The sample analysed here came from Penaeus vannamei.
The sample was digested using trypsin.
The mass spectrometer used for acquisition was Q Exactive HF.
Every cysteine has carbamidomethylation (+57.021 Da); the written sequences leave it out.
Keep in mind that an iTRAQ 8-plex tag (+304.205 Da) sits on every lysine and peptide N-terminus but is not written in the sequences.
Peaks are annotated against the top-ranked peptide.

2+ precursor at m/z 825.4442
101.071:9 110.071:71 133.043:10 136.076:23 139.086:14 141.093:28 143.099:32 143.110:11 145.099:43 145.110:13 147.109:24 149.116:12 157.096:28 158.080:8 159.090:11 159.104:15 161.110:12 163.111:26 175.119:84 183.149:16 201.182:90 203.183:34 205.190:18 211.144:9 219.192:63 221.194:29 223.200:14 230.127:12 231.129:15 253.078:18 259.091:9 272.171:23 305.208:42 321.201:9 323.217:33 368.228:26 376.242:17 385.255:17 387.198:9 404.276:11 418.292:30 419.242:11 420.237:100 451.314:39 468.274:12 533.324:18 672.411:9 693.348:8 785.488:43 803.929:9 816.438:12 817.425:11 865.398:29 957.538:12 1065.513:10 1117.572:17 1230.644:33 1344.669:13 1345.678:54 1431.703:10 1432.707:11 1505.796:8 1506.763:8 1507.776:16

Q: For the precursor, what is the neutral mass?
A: Taking the proton mass 1.00728 off the m/z and then multiplying by 2 gives 1648.874 Da.

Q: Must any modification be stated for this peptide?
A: No reportable modification.

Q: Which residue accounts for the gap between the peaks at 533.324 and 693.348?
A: The observed gap, 160.024, agrees with the residue mass of cysteine (C) with carbamidomethylation, 160.031.

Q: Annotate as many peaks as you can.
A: imm(C(cam)) at 133.043; y1 at 175.119; y3-NH3 at 368.228; y3 at 385.255; b1 at 420.237; b2 at 533.324; y6 at 672.411; b3 at 693.348; y7 at 785.488; parent-H2O(2+) at 816.438; b5 at 865.398; y9 at 957.538; b7 at 1065.513; y10 at 1117.572; y11 at 1230.644; b10-H2O at 1344.669

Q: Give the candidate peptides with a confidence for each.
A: DLCGDLSVTPIR [99%]

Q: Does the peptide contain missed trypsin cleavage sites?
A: None were missed.

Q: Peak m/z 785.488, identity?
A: The ion observed at m/z 785.488 is y7. It represents the last 7 residues (LSVTPIR), charge 1+.

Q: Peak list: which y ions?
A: y1, y3, y6, y7, y9, y10 and y11.